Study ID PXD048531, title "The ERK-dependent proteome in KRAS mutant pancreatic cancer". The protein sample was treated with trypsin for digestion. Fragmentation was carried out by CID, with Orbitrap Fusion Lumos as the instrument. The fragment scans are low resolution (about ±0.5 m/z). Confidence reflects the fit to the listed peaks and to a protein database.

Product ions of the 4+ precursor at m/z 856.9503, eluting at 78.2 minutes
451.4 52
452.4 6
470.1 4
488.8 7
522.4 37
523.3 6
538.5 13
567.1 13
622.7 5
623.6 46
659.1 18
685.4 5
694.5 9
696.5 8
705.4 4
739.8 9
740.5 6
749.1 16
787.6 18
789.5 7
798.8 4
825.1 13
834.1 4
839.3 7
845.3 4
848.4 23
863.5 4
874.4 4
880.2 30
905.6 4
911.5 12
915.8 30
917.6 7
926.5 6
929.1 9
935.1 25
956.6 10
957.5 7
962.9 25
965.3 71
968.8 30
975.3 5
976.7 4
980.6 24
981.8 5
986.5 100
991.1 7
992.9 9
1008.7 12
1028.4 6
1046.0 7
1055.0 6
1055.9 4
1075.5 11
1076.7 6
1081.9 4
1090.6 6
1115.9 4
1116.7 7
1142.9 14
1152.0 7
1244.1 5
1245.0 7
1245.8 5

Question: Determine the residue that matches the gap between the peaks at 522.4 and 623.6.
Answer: With a residue mass of 101.0, threonine (T) matches the gap of 101.2.

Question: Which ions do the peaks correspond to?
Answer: 451.4 y1; 522.4 y2; 623.6 y3; 694.5 y4; 749.1 y12++; 834.1 y14++; 926.5 y16++; 991.1 y17++; 1090.6 y19++; 863.5 b6; 976.7 b7; 1075.5 b8; 538.5 b8++; 567.1 b9++; 659.1 b11++; 787.6 b13++; 880.2 b15++; 915.8 b16++; 965.3 b17++; 1008.7 b18++; 825.1 y14-H2O++; 1142.9 b21-H2O++; 452.4 y1 isotope; 523.3 y2 isotope; 1076.7 b8 isotope

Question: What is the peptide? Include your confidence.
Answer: [TMTpro]-NTGSAQLVGLAQENAAVSNTAGQDEATAK[TMTpro] 0.99

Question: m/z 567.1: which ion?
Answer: The ion b9++ accounts for m/z 567.1: the first 9 residues (NTGSAQLVG), charge 2+.